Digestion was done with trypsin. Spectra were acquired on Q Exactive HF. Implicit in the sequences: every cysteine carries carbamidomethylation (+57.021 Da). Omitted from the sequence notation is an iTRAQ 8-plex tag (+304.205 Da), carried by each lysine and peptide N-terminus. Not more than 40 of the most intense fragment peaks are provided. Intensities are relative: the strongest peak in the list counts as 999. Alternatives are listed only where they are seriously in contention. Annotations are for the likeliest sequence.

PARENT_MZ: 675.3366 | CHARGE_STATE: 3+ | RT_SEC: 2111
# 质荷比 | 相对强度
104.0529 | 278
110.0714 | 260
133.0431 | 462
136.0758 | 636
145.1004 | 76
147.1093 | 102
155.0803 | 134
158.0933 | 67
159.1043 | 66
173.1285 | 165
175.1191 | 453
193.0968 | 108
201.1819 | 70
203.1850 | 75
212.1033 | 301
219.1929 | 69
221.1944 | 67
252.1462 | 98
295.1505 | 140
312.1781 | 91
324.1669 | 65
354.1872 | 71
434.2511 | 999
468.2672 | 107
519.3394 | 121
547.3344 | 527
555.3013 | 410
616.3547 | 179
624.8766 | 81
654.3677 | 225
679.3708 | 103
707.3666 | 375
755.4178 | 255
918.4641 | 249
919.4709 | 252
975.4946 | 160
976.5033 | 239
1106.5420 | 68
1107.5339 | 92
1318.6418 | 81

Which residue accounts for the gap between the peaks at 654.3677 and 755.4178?
The separation is 101.0501, consistent with threonine (T) at residue mass 101.0477.

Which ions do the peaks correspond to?
104.0529 → Imm-M
110.0714 → Imm-H
133.0431 → Imm-C(cam)
136.0758 → Imm-Y
155.0803 → internal PG
158.0933 → y1-NH3
175.1191 → y1
212.1033 → internal PGG
295.1505 → y2-NH3
312.1781 → y2
434.2511 → b1
468.2672 → y4
519.3394 → a2
547.3344 → b2
555.3013 → y5
654.3677 → y6
679.3708 → a3
707.3666 → b3
755.4178 → y7
918.4641 → b6
919.4709 → b6 isotope
975.4946 → y9
1106.5420 → b8

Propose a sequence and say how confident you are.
{"EICPGGMGYTVSGVHR": 0.99}

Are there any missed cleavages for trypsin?
No missed cleavages.

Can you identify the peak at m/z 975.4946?
Identity of m/z 975.4946: y9 - the last 9 residues (GYTVSGVHR), charge 1+.

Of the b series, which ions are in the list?
b1, b2, b3, b6 and b8.